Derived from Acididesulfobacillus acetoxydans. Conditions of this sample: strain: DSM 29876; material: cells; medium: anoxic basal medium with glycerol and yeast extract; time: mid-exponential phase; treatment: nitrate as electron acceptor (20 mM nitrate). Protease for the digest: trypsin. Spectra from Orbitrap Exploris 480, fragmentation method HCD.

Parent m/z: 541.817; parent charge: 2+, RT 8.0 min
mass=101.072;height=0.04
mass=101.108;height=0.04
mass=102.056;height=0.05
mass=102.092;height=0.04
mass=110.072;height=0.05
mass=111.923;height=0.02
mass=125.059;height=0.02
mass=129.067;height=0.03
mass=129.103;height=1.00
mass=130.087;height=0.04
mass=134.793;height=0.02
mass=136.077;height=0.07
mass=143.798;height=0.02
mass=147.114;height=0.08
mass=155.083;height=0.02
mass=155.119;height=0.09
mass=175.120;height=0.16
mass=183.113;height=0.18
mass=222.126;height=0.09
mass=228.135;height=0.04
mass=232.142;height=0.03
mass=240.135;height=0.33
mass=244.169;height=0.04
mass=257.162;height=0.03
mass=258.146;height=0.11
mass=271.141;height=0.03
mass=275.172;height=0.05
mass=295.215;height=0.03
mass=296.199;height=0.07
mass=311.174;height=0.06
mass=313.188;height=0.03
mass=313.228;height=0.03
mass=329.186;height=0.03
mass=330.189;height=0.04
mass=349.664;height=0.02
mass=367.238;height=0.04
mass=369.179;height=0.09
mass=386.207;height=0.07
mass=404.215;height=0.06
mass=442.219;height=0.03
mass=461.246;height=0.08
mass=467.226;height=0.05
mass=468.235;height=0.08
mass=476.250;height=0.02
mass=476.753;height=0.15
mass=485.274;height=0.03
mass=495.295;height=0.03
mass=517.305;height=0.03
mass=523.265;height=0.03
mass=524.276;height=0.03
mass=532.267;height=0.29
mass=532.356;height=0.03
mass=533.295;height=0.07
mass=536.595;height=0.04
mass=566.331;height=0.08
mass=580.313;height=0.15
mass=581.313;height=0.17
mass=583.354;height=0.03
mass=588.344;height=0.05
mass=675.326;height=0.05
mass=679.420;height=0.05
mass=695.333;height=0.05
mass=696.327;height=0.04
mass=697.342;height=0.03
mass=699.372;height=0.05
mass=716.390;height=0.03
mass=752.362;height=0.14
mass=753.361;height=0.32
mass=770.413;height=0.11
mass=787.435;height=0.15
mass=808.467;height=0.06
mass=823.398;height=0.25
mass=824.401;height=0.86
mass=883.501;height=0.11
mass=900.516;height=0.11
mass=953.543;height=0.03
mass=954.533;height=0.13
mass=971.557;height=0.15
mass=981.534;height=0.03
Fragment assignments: no assignments
Top candidate: not identified